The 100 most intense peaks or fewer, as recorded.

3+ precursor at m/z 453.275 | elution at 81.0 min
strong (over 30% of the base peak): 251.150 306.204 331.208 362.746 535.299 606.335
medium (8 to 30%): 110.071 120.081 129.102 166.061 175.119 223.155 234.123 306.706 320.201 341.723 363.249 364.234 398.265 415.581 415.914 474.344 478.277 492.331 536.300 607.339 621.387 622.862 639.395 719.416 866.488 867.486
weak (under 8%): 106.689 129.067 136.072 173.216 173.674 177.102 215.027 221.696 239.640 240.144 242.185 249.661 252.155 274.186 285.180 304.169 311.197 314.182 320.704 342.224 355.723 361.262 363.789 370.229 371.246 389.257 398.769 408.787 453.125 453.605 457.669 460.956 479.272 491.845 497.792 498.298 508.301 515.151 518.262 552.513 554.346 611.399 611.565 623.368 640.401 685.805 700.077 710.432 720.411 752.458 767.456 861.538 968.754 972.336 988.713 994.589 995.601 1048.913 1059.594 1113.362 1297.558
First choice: LHLKFIAGFGVR 99%
Elemental formula: C66H104N18O13; Calculated mass: 1356.8030 Da; Intensity explained: 66%; Bonds covered: 11 of 11; Protein: BPI fold-containing family B member 2 (BPIFB2, Q8N4F0); Species: Homo sapiens; Precursor neutral mass: 1356.803 Da
Interpreted peaks:
175.119 y1
274.186 y2
331.208 y3
478.277 y4
239.640 y4²⁺
535.299 y5
606.335 y6
719.416 y7
866.488 y8
994.589 y9
497.792 y9²⁺
554.346 y10²⁺
622.862 y11²⁺
415.581 y11³⁺
251.150 b2
364.234 b3
492.331 b4
639.395 b5
320.201 b5²⁺
314.182 y3-NH3
518.262 y5-NH3
621.387 b5-H2O
311.197 b5-H2O²⁺
223.155 a2
611.399 a5
242.185 int. LK
389.257 int. LKF
110.071 H immonium
120.081 F immonium
240.144 y4²⁺ 13C
252.155 b2 13C
320.704 b5²⁺ 13C
415.914 y11³⁺ 13C
498.298 y9²⁺ 13C
536.300 y5 13C
607.339 y6 13C
623.368 y11²⁺ 13C
640.401 b5 13C
867.486 y8 13C

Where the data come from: The biological source of the sample is Homo sapiens. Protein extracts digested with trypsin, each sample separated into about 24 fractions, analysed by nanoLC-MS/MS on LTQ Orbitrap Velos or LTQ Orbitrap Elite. Proteolysis: trypsin. Frag. method: HCD.